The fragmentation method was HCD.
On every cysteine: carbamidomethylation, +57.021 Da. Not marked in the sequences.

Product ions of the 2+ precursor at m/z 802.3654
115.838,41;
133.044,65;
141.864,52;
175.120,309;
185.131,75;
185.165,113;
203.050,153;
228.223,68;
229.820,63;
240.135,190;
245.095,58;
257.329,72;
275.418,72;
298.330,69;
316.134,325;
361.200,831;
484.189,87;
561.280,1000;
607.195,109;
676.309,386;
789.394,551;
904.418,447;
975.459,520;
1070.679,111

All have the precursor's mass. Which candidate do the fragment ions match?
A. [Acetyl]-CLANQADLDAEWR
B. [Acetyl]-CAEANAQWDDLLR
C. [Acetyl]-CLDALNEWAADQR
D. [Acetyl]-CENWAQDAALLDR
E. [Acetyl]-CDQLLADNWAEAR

Option A.

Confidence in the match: 0.99
Marked peaks: 133.044 imm. C(cam), 175.120 y1, 185.131 internal-LA, 203.050 b1, 316.134 b2, 361.200 y2, 484.189 b4-NH3, 561.280 y4, 676.309 y5, 789.394 y6, 904.418 y7, 975.459 y8